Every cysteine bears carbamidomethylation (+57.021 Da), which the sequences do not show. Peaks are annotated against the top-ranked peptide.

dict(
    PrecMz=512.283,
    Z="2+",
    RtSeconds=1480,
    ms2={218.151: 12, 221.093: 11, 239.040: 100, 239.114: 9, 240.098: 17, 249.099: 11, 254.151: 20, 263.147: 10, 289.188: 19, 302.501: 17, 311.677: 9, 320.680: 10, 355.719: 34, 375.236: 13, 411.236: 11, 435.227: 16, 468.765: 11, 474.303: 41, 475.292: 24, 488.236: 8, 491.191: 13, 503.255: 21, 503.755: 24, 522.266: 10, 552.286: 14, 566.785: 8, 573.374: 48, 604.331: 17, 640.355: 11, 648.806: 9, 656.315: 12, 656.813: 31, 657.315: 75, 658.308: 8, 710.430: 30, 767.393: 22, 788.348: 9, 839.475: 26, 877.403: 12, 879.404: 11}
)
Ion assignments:
y3 +VTR	375.236
y4 +V	474.303
y5 +V	573.374
y6 +H	710.430
y6 2+	355.719
y7 +E	839.475
y8 2+ +P	468.765
y7-H2O 2+	411.236
Top candidate: SPEHVVVTR (prob. 99%)
Molecular formula: C44H74N14O14 | Intensity explained: 26% | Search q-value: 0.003 | Protein: Inter-alpha-trypsin inhibitor heavy chain H4 (ITIH4, Q14624) | Position in protein: 797-805 | Taxon: Homo sapiens | Observed mass: 1022.551 Da | Specificity: one end was not made by the enzyme

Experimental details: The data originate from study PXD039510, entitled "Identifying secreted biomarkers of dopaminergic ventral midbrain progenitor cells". Sampled organism(s): Homo sapiens. Secreted proteins from human embryonic stem cell-derived caudal (dopaminergic) and rostral ventral midbrain progenitor cultures were compared by shotgun proteomics to find supernatant biomarkers for quality control of cell therapy products for Parkinson's disease. The two variants differ only by FGF8b addition at day 9 for the caudal condition; global supernatant and extracellular-vesicle enriched fractions were analysed. Recorded for this sample: method: label-free LC-MS/MS, Q Exactive HF-X. Proteolysis: trypsin. For these spectra the fragmentation method was HCD.